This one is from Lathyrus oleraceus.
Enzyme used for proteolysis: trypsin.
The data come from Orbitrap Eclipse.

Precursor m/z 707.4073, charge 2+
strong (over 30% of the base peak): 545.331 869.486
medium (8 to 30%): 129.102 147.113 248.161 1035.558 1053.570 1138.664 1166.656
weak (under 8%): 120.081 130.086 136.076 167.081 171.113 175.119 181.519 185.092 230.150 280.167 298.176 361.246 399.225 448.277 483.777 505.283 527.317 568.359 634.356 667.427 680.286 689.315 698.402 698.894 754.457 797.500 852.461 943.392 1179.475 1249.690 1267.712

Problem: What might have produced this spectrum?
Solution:
* RLAQVVSDPSLTK - secure

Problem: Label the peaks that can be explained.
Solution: 129.102: y1-H2O, 130.086: y1-NH3, 147.113: y1, 167.081: int PS-H2O, 185.092: int PS, 230.150: y2-H2O, 248.161: y2, 280.167: int PSL-H2O, 298.176: int PSL, 361.246: y3, 399.225: int PSLT, 448.277: y4, 483.777: b9++, 527.317: y5-H2O, 545.331: y5, 568.359: b5, 634.356: b12++, 667.427: b6, 698.402: prec-H2O++, 698.894: prec-NH3++, 754.457: b7, 852.461: b8-NH3, 869.486: b8, 1035.558: b10-H2O, 1053.570: b10, 1138.664: a11, 1166.656: b11, 1249.690: b12-H2O, 1267.712: b12

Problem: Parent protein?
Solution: Protochlorophyllide reductase, chloroplastic (3PCR, Q01289, Pisum sativum), residues 345 to 357 (not unique: other genes encoding it, 1).